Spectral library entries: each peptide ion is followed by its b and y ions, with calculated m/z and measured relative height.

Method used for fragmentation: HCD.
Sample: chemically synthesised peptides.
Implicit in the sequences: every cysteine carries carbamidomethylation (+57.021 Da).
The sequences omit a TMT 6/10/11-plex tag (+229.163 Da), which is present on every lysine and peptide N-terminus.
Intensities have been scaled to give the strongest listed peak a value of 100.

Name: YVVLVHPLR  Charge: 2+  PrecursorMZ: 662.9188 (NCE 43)
175.119 71.0 [y1]
288.203 5.0 [y2]
385.256 41.0 [y3]
393.234 61.0 [b1]
470.795 4.0 [b6^2+]
492.302 57.0 [b2]
522.315 20.0 [y4]
591.370 78.0 [b3]
621.383 11.0 [y5]
704.454 100.0 [b4]
734.467 12.0 [y6]
803.523 59.0 [b5]
833.536 24.0 [y7]
932.604 26.0 [y8]
940.582 6.0 [b6]

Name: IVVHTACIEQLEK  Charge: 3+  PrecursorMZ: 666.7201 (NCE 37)
339.729 61.0 [b4^2+]
343.254 17.0 [b1]
376.276 53.0 [y1]
390.252 64.0 [b5^2+]
425.771 37.0 [b6^2+]
442.323 42.0 [b2]
505.318 67.0 [y2]
505.786 60.0 [b7^2+]
541.391 100.0 [b3]
562.328 8.0 [b8^2+]
618.402 49.0 [y3]
626.850 19.0 [b9^2+]
678.450 24.0 [b4]
690.879 7.0 [b10^2+]
746.461 31.0 [y4]
779.498 9.0 [b5]
828.453 2.0 [y12^2+]
850.535 7.0 [b6]
875.504 39.0 [y5]
988.588 11.0 [y6]
1010.565 4.0 [b7]
1123.650 1.0 [b8]
1148.618 9.0 [y7]
1219.655 5.0 [y8]
1252.692 2.0 [b9]
1320.703 2.0 [y9]

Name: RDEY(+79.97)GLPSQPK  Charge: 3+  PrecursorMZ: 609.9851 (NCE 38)
237.168 10.0 [y2^2+]
251.153 4.0 [b2^2+]
315.674 7.0 [b3^2+]
376.276 19.0 [y1]
386.271 4.0 [b1]
393.240 7.0 [y5^2+]
437.189 9.0 [b4^2+]
465.700 34.0 [b5^2+]
473.328 100.0 [y2]
501.298 5.0 [b2]
522.242 26.0 [b6^2+]
570.768 4.0 [b7^2+]
601.387 3.0 [y3]
614.284 4.0 [b8^2+]
630.341 3.0 [b3]
664.328 2.0 [y9^2+]
678.313 3.0 [b9^2+]
688.419 14.0 [y4]
785.472 16.0 [y5]
873.371 2.0 [b4]
930.392 8.0 [b5]
1043.476 17.0 [b6]

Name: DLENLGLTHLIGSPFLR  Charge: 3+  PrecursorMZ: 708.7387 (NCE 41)
175.119 31.0 [y1]
288.203 4.0 [y2]
345.197 21.0 [b1]
435.271 1.0 [y3]
458.281 20.0 [b2]
520.306 4.0 [y9^2+]
532.324 16.0 [y4]
587.324 41.0 [b3]
611.835 11.0 [b9^2+]
619.356 9.0 [y5]
668.377 5.0 [b10^2+]
676.378 58.0 [y6]
701.367 92.0 [b4]
724.919 2.0 [b11^2+]
753.430 2.0 [b12^2+]
789.462 98.0 [y7]
814.451 36.0 [b5]
871.472 100.0 [b6]
902.546 68.0 [y8]
984.556 34.0 [b7]
1039.605 22.0 [y9]
1085.604 28.0 [b8]
1140.652 10.0 [y10]
1253.736 2.0 [y11]
1310.758 5.0 [y12]

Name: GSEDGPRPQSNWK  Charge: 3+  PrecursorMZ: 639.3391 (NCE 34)
287.192 2.0 [b1]
374.224 2.0 [b2]
376.276 5.0 [y1]
464.738 8.0 [b7^2+]
494.774 4.0 [y6^2+]
503.266 5.0 [b3]
562.355 3.0 [y2]
618.293 50.0 [b4]
621.351 2.0 [y8^2+]
649.862 100.0 [y9^2+]
675.315 3.0 [b5]
677.831 1.0 [b11^2+]
707.375 3.0 [y10^2+]
763.430 2.0 [y4]
988.541 4.0 [y6]